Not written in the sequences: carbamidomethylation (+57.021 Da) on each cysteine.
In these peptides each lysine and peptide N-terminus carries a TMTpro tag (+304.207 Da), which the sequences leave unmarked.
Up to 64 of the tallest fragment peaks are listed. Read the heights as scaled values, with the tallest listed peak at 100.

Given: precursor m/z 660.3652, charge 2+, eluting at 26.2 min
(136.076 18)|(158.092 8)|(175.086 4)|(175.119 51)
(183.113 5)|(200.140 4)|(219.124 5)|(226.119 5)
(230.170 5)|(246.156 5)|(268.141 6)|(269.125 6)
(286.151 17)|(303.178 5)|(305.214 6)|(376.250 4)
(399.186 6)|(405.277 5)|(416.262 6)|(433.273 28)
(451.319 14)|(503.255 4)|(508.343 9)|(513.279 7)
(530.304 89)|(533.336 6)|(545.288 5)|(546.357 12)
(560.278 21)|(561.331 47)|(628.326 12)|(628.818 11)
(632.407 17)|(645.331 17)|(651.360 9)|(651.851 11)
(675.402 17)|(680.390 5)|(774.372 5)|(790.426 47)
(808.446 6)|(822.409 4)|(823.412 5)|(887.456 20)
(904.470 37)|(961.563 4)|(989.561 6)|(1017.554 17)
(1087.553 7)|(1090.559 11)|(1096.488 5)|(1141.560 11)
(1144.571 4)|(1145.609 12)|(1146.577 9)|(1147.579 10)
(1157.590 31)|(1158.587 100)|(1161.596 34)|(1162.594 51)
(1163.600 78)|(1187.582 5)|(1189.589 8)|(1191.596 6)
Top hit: QLEDNIQR
Confidence: 0.99
Competing matches: none in contention
Modified residues: only the fixed ones
Elemental formula: C49[13C]7H95N15[15N]2O19
Theoretical neutral mass: 1318.7166 Da
Intensity explained: 41%
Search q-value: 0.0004
Organism: Mus musculus
Observed mass: 1318.716 Da
Fragment annotation:
158.092  y1-NH3
175.119  y1
286.151  y2-NH3
303.178  y2
305.214  intact tag
405.277  a1
416.262  y3
433.273  b1
513.279  y4-NH3
530.304  y4
546.357  b2
645.331  y5
651.360  parent-H2O++
651.851  parent-NH3++
675.402  b3
774.372  y6
790.426  b4
887.456  y7
904.470  b5
989.561  a6
1017.554  b6
1145.609  b7

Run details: The sample is from Mus musculus. Sample conditions: extract: streptavidin-enriched biotinylated proteins; fraction: fraction 2. Protein cleavage by trypsin. Which fragmentation method? HCD.